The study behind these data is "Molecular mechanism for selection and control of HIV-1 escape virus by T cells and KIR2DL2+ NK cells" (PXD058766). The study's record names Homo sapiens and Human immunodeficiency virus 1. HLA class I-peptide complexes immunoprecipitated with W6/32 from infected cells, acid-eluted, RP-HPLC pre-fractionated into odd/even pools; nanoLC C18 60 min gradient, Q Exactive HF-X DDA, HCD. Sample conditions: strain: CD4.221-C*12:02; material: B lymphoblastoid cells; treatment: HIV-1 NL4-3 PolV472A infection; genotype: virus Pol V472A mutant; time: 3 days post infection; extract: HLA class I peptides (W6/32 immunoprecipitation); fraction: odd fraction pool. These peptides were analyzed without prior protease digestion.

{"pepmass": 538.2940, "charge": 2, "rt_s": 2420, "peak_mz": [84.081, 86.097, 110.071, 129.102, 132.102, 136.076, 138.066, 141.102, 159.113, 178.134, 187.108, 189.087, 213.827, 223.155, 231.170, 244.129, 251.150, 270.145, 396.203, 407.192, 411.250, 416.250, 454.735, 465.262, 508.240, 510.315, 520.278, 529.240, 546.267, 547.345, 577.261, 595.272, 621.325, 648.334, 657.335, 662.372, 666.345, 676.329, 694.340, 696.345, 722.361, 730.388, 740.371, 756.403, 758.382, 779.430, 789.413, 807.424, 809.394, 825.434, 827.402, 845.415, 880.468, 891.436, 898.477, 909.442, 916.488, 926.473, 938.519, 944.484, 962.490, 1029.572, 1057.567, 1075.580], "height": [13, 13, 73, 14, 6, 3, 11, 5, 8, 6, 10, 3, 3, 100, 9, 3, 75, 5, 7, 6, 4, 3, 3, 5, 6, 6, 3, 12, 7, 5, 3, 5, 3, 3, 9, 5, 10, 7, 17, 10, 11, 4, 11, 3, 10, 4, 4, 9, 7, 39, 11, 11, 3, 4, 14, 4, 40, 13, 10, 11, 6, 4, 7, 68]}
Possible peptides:
  HIYDKTSVL, probability 0.99
Modified residues: none
Molecular formula: C49H78N12O15
Theoretical neutral mass: 1074.5710 Da
Matched intensity: 76%
Bond coverage: 8 of 8
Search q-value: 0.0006
Protein: Zinc finger protein 267 (ZNF267, Q14586)
Protein positions: 188-196
Species: Homo sapiens
Stretches of unproven order: none
Fragment annotation: {"imm. K-NH3": 84.081, "imm. L/I": 86.097, "imm. H": 110.071, "y1": 132.102, "imm. Y": 136.076, "int SV-CO": 159.113, "int SV": 187.108, "int TS": 189.087, "a2": 223.155, "y2": 231.170, "int DK": 244.129, "b2": 251.150, "b3-H2O": 396.203, "int YDK": 407.192, "int KTSV": 416.250, "int YDKT": 508.240, "int IYDK": 520.278, "b4": 529.240, "y5": 547.345, "b5": 657.335, "y6": 662.372, "a6": 730.388, "b6-H2O": 740.371, "b6": 758.382, "y7-H2O": 807.424, "y7": 825.434, "b7-H2O": 827.402, "b7": 845.415, "a8": 916.488, "b8-H2O": 926.473, "y8": 938.519, "b8": 944.484, "precursor": 1075.580}